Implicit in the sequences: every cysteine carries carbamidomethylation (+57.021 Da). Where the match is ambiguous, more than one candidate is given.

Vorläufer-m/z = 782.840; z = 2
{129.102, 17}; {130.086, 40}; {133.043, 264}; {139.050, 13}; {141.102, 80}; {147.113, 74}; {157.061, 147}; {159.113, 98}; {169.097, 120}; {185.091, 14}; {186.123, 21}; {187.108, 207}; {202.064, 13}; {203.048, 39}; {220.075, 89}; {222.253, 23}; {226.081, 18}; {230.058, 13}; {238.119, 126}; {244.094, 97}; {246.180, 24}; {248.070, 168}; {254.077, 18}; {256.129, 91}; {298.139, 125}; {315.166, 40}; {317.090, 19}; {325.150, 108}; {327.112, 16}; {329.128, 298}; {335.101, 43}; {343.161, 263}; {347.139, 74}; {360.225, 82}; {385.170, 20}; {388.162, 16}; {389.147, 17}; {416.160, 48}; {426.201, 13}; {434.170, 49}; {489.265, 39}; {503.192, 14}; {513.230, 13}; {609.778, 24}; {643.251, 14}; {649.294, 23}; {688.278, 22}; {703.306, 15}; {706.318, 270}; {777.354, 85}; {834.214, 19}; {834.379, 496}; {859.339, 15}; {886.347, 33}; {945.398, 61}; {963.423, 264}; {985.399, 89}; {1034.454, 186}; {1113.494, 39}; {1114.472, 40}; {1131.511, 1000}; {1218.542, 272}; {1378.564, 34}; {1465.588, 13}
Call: VSCSPAEGAGCENVK
Probability correct: 0.99
Modified residues: only the fixed ones; Protein match: galacturonan 1,4-alpha-galacturonidase (BJF96_g3585, A0AA44WL13); Residues the ladder does not order: none
Fragment annotation:
{129.102, 17} "y1-H2O"; {130.086, 40} "y1-NH3"; {133.043, 264} "imm. C(cam)"; {139.050, 13} "?"; {141.102, 80} "?"; {147.113, 74} "y1"; {157.061, 147} "?"; {159.113, 98} "a2"; {169.097, 120} "b2-H2O"; {185.091, 14} "SP internal"; {186.123, 21} "?"; {187.108, 207} "b2"; {202.064, 13} "?"; {203.048, 39} "?"; {220.075, 89} "SC-CO internal"; {222.253, 23} "?"; {226.081, 18} "EN-H2O internal"; {230.058, 13} "SC-H2O internal"; {238.119, 126} "SPA-H2O internal"; {244.094, 97} "EN internal"; {246.180, 24} "y2"; {248.070, 168} "SC internal"; {254.077, 18} "?"; {256.129, 91} "SPA internal"; {298.139, 125} "PAE internal"; {315.166, 40} "?"; {317.090, 19} "SCS-H2O internal"; {325.150, 108} "ENV-H2O internal"; {327.112, 16} "?"; {329.128, 298} "b3-H2O"; {335.101, 43} "SCS internal"; {343.161, 263} "ENV internal"; {347.139, 74} "b3"; {360.225, 82} "y3"; {385.170, 20} "SPAE internal"; {388.162, 16} "?"; {389.147, 17} "?"; {416.160, 48} "b4-H2O"; {426.201, 13} "PAEGA internal"; {434.170, 49} "b4"; {489.265, 39} "y4"; {503.192, 14} "CENV internal"; {513.230, 13} "?"; {609.778, 24} "y12++"; {643.251, 14} "?"; {649.294, 23} "y5"; {688.278, 22} "?"; {703.306, 15} "?"; {706.318, 270} "y6"; {777.354, 85} "y7"; {834.214, 19} "?"; {834.379, 496} "y8"; {859.339, 15} "?"; {886.347, 33} "?"; {945.398, 61} "y9-H2O"; {963.423, 264} "y9"; {985.399, 89} "?"; {1034.454, 186} "y10"; {1113.494, 39} "y11-H2O"; {1114.472, 40} "y11-NH3"; {1131.511, 1000} "y11"; {1218.542, 272} "y12"; {1378.564, 34} "y13"; {1465.588, 13} "y14"

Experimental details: Taxonomy: Verticillium dahliae JR2. Conditions of this sample: strain: JR2; material: mycelium; medium: simulated xylem medium; time: 2 days; extract: GFP pull-down eluate. Enzyme used for proteolysis: trypsin. Measured on Q Exactive HF. Charge deconvolution was applied to those fragments whose charge was readable.